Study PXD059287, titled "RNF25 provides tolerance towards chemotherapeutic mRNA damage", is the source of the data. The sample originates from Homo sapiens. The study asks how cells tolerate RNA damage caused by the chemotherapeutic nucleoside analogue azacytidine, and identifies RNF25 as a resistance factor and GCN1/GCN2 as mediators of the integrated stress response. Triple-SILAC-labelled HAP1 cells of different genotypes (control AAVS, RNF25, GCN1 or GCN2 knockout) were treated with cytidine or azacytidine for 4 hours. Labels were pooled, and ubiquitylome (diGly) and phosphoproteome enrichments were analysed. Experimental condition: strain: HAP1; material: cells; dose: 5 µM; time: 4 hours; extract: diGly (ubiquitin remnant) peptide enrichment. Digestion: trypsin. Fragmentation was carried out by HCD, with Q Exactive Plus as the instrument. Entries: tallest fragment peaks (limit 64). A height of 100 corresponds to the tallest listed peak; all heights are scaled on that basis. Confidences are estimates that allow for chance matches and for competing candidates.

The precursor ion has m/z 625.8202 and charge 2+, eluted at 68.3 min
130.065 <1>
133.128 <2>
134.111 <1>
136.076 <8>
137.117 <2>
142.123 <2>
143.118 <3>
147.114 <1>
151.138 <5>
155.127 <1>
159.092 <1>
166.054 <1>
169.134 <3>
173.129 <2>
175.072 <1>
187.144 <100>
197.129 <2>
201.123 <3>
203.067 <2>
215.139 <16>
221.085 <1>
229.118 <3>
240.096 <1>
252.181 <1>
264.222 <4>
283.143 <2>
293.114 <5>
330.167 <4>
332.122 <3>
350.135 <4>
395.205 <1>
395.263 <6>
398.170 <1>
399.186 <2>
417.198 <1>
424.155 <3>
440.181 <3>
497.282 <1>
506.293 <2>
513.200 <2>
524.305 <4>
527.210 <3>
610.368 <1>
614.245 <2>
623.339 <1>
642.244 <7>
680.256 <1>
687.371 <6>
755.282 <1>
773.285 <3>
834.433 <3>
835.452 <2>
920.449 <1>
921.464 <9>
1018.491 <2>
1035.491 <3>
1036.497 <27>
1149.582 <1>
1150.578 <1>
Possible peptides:
1. TLDSFYEMLK(+4.03) (prob. 99%)
Modifications: a SILAC label on K10
Chemical formula: C57H83[2H]4N11O18S
Precursor mass error: +4.5 ppm
Intensity explained: 83%
Cleavages seen: 9 of 9
From protein: Inositol 1,4,5-trisphosphate receptor-interacting protein (ITPRIP, Q8IWB1)
Residues: 516-525
Protein's organism: Homo sapiens
Precursor neutral mass: 1249.626 Da
Fragment matches: a2 (187.144), y8 (1036.497), b2 (215.139), y7 (921.464), Y immonium (136.076), y5 (687.371), y3 (395.263), y1 (151.138), YE internal (293.114), DSF internal (350.135), b3 (330.167), y4 (524.305), y2 (264.222), SFYE internal (527.210), y6 (834.433), DSF-H2O internal (332.122), YEM internal (424.155), FYE internal (440.181), LD internal (229.118), LD-CO internal (201.123), y8-H2O (1018.491), DSFY internal (513.200), y1-H2O (133.128), b2-H2O (197.129), b4-H2O (399.186), y4-H2O (506.293), DS internal (203.067), SFY internal (398.170), y1-NH3 (134.111), y9 13C (1150.578), DS-CO internal (175.072), y9 (1149.582), b4 (417.198)